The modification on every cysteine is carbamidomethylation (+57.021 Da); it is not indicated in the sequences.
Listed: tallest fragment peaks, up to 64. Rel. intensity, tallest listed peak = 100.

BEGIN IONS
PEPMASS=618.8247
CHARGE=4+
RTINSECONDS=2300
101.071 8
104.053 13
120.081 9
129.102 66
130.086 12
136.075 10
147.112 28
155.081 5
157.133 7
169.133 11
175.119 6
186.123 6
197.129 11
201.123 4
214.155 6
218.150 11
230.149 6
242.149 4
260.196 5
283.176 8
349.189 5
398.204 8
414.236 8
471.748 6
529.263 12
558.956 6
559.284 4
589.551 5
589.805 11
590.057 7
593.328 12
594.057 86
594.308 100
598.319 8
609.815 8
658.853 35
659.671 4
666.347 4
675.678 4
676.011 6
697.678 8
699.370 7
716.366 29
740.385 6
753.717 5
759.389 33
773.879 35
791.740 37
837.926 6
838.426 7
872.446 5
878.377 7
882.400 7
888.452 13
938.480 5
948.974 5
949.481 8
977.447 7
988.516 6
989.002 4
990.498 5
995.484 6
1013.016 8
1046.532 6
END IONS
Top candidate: VPGKDTVTKDN(deam)GIRPSSLEQMAK (99%)
PTMs: deamidation on N11
Elemental formula: C104H178N30O37S
Precursor mass error: +0.3 ppm
Protein: Trifunctional enzyme subunit beta, mitochondrial (HADHB, P55084)
Species: Homo sapiens
Fragment assignments: 101.071: immonium Q | 104.053: immonium M | 129.102: y1-H2O | 130.086: y1-NH3 | 147.112: y1 | 169.133: a2 | 197.129: b2 | 201.123: y2-NH3 | 218.150: y2 | 283.176: int(PGK) | 349.189: y3 | 398.204: int(PGKD) | 558.956: y15+++ | 594.057: y22++++ | 594.308: y22++++ isotope | 598.319: b6 | 658.853: y12++ | 697.678: y19+++ | 716.366: y13++ | 740.385: y20+++ | 759.389: y21+++ | 773.879: y14++ | 791.740: y22+++ | 837.926: y15++ | 838.426: y15++ isotope | 888.452: y16++ | 988.516: y18++ | 990.498: y9

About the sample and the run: Sample source (organism): Homo sapiens. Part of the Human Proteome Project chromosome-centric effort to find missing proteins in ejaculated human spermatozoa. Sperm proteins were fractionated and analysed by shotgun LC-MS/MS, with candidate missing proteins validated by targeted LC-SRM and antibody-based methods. The sample: material: ejaculated spermatozoa. Cleaved with trypsin. The fragmentation method was HCD.